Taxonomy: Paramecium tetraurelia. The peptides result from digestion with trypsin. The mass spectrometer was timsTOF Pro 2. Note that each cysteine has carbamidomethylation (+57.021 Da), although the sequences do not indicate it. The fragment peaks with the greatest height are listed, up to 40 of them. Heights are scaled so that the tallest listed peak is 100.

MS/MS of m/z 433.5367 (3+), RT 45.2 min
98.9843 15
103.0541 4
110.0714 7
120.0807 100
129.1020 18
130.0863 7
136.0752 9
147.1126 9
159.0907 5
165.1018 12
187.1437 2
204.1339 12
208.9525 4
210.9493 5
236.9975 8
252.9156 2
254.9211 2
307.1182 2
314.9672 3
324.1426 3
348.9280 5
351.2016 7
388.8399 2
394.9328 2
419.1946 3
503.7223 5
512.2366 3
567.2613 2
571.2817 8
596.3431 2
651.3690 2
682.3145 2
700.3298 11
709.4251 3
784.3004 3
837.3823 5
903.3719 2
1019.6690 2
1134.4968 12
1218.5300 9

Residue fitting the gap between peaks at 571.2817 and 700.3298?
Gap of 129.0481 observed, consistent with residue mass 129.0426 for glutamate (E).

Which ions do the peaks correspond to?
immonium H 110.0714; immonium F 120.0807; y1-H2O 129.1020; y1-NH3 130.0863; immonium Y 136.0752; y1 147.1126; immonium W 159.0907; y2 204.1339; internal-WH 324.1426; y3 351.2016; y7++ 419.1946; y8-NH3++ 503.7223; y8++ 512.2366; y9-H2O++ 567.2613; y5 571.2817; y6-H2O 682.3145; y6 700.3298; y7 837.3823

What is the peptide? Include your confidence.
FQWHEGYFGK (prob. 0.99)

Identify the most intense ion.
That peak, m/z 120.0807, is immonium F: the immonium ion of phenylalanine.

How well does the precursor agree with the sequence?
Compared with the calculated m/z (433.5366), the error amounts to +0.2 ppm.